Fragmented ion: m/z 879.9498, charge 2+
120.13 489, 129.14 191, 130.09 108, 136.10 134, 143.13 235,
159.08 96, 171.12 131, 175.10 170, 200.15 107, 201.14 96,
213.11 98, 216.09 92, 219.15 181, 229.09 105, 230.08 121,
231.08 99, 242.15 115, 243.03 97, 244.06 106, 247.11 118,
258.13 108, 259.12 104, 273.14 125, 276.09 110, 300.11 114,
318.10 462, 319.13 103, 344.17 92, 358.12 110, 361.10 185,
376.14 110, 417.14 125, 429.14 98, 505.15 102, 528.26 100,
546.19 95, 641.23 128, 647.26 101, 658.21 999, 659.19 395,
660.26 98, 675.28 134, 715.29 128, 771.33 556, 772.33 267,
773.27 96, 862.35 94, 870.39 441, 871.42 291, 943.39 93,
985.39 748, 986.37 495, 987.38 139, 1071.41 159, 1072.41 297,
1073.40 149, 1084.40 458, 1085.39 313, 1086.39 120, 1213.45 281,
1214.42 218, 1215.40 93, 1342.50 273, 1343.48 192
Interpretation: GIFVEEVDVLPAEGER 99%
PTMs: none; Chemical formula: C78H123N19O27; Calculated mass: 1757.8836 Da; Error: +0.8 ppm; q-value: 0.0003; Protein: PLAT domain-containing protein (A0A913YSR0); Protein's organism: Exaiptasia diaphana; Observed mass: 1757.885 Da; Residues the ladder does not order: G1-I2, P11-E13, G14-E15
Assignments:
imm(F): 120.13
a2: 143.13
b2: 171.12
y1: 175.10
b3-H2O: 300.11
b3: 318.10
y3: 361.10
b4: 417.14
b5-H2O: 528.26
b5: 546.19
y6-NH3: 641.23
a6: 647.26
y6: 658.21
y6 isotope: 659.19
b6: 675.28
y7: 771.33
y7 isotope: 772.33
y8: 870.39
y8 isotope: 871.42
y9: 985.39
y9 isotope: 986.37
y10: 1084.40
y10 isotope: 1085.39
y11: 1213.45
y11 isotope: 1214.42
y12: 1342.50
y12 isotope: 1343.48

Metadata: Sampled organism(s): Exaiptasia diaphana. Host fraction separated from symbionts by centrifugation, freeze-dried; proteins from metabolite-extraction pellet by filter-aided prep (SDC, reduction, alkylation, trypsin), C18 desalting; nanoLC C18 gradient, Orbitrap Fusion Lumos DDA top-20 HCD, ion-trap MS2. Sample details: material: host tissue fraction (symbionts removed). Proteins were cut into peptides with trypsin. For these measurements the instrument was Orbitrap Fusion Lumos and fragmentation was done by HCD. The fragment scans are low resolution (about ±0.5 m/z).